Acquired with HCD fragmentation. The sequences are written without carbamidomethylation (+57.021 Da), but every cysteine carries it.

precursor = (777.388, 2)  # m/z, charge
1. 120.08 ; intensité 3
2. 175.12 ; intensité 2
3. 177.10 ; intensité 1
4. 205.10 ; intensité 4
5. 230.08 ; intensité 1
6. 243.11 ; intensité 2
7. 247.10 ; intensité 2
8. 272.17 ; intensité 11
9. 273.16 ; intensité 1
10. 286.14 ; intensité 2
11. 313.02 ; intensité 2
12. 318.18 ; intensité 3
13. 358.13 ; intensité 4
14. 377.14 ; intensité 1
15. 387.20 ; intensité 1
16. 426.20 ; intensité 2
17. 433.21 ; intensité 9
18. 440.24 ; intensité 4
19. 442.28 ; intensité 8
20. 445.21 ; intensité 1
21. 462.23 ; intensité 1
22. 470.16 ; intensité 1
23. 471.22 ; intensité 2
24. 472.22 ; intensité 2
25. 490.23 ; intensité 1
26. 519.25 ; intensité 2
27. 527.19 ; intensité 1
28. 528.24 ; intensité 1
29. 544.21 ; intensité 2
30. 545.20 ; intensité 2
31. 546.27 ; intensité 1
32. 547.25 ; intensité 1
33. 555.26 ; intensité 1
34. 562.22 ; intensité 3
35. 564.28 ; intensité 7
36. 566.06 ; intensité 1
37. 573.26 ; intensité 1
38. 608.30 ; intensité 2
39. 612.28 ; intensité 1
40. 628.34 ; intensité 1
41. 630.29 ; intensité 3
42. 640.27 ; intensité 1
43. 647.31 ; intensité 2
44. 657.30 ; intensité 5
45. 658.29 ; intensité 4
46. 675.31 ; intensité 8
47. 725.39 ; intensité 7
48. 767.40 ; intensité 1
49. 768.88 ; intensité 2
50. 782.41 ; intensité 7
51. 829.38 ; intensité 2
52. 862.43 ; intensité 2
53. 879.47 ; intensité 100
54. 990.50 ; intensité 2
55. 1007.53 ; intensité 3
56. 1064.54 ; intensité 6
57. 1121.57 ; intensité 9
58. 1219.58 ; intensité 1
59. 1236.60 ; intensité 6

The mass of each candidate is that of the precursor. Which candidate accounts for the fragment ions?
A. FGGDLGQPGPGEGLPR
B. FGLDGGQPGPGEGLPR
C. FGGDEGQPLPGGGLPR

B. Matched b and y ions stand at 16 for A, 19 for B and 5 for C.

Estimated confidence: 99%
Matched peaks: y1 175.12; y2 272.17; y4 442.28; y6 628.34; y7 725.39; y8 782.41; y9 879.47; y9(2+) 440.24; y10 1007.53; y11 1064.54; y12 1121.57; y13 1236.60; b2 205.10; b3 318.18; b4 433.21; b5 490.23; b6 547.25; b7 675.31; b9 829.38; y9-NH3 862.43; y10-NH3 990.50; y13-NH3 1219.58; b5-H2O 472.22; b7-H2O 657.30; b7-NH3 658.29; a2 177.10; a5 462.23; a6 519.25; a7 647.31; precursor-NH3(2+) 768.88; int. DGG 230.08; int. GGQ 243.11; int. GLD 286.14; int. DGGQ 358.13; immonium F 120.08